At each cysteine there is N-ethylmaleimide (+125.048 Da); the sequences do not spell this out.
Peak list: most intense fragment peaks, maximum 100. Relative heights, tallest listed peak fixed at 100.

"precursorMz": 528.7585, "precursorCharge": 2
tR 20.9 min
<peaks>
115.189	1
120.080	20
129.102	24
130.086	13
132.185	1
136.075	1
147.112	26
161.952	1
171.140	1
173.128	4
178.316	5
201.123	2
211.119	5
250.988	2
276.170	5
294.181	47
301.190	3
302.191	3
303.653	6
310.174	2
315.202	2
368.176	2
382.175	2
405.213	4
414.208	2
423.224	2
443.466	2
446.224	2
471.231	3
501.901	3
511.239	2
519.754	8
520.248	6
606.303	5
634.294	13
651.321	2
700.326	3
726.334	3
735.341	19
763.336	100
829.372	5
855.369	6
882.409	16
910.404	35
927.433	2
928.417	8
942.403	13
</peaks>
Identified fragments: 763.336 = b7; 294.181 = y2; 910.404 = b8; 147.112 = y1; 129.102 = y1-18; 120.080 = imm. F; 735.341 = a7; 882.409 = a8; 634.294 = b6; 130.086 = y1-17; 519.754 = parent-18^2; 520.248 = parent-17^2; 829.372 = y7; 276.170 = y2-18; 211.119 = b2-17; 606.303 = a6; 405.213 = y3-18; 471.231 = b5; 700.326 = y6; 423.224 = y3; 414.208 = b4; 382.175 = b7^2; 136.075 = imm. Y
Putative peptide: AREGGYEFK, confident, 99%
Precursor error: -1.1 ppm
Intensity explained: 83%
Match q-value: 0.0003
Observed mass: 1055.502 Da
Order not shown by the fragments: A1-R2

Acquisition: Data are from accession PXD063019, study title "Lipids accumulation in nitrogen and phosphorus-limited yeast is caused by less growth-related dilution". Organisms in this study: Yarrowia lipolytica and Rhodotorula toruloides. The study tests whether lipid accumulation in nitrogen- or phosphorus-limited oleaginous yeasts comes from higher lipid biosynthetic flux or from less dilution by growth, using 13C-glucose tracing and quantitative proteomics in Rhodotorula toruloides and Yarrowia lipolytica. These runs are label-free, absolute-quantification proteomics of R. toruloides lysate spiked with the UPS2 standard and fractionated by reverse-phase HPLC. Sample details: strain: IFO0880; material: cells; method: label-free data-dependent acquisition, Orbitrap Fusion Lumos. Digestion enzyme: trypsin. Fragmentation was done with HCD.